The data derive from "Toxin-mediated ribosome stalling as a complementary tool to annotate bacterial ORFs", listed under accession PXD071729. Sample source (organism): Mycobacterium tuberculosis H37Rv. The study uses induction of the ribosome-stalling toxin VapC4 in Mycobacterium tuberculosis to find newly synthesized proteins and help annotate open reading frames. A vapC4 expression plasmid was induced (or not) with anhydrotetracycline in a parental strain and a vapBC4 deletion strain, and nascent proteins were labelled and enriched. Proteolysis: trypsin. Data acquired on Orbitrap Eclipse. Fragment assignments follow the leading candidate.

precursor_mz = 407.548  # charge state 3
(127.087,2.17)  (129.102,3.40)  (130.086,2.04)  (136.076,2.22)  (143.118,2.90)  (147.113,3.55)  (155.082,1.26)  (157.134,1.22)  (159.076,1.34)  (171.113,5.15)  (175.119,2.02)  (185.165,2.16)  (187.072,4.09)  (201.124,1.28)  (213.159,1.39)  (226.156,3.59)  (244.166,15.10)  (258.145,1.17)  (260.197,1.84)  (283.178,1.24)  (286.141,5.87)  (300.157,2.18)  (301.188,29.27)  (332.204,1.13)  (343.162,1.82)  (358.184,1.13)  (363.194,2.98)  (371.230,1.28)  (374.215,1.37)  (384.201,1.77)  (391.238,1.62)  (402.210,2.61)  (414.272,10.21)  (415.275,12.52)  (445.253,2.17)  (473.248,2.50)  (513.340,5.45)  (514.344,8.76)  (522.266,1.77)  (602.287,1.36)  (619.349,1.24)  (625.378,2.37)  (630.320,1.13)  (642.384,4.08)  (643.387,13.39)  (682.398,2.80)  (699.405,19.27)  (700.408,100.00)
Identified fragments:
147.113 y1 +K
260.197 y2 +L
391.238 y3 +M
619.349 y5 +EV
402.210 b4
473.248 b5 +A
602.287 b6 +E
129.102 y1-H2O
130.086 y1-NH3
374.215 y3-NH3
384.201 b4-H2O
445.253 a5
Rank 1: RGSTAEEVMLK - 0.90
Modifications: none
Calculated monoisotopic mass: 1219.6231 Da
Cleavages seen: 6 of 10
Taxon: Mycobacterium tuberculosis
Observed mass: 1219.622 Da
Apparently also in the isolation window: IGEVIGPK, charge 2, m/z 406.75; its peaks: b2 171.113, y2 244.166, b3 300.157, y3 301.188, y4 414.272, y5 513.340, y6 642.384, y7 699.405